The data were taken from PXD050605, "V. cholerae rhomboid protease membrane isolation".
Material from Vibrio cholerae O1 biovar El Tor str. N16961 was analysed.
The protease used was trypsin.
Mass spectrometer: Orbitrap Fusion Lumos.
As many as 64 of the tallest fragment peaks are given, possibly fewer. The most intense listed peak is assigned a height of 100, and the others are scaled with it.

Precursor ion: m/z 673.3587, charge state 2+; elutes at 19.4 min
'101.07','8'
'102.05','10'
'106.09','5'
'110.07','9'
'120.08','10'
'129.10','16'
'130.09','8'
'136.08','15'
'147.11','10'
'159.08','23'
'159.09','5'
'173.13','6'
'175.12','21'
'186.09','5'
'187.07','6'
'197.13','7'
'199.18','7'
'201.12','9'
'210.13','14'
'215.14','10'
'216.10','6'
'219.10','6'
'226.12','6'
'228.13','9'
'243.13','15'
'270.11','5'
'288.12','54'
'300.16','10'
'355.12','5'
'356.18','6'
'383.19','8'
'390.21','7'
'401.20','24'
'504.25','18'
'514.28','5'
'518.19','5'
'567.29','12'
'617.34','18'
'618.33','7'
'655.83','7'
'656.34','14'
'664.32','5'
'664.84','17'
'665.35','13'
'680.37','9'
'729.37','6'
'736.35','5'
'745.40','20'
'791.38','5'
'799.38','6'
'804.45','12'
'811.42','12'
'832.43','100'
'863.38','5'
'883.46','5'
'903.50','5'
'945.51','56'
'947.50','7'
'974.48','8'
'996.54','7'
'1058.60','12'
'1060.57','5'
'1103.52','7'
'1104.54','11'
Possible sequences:
  TGELLSQINAGSR (confident)
PTMs: none
Formula: C55H96N18O21
Monoisotopic mass: 1344.6997 Da
Error: +2.3 ppm
Intensity explained: 61%
Bonds covered: 9 of 12
Observed mass: 1344.703 Da
What each peak is: y1 (175.12) | y4 (390.21) | y5 (504.25) | y6 (617.34) | y7 (745.40) | y8 (832.43) | y9 (945.51) | y10 (1058.60) | b2 (159.08) | b3 (288.12) | b4 (401.20) | b3-H2O (270.11) | b4-H2O (383.19) | prec-NH3++ (664.84) | internal-LS-CO (173.13) | internal-NA (186.09) | internal-GE (187.07) | internal-LS (201.12) | internal-EL-CO (215.14) | internal-SQ (216.10) | internal-IN (228.13) | internal-EL (243.13) | internal-GEL (300.16) | immonium Q (101.07) | immonium E (102.05)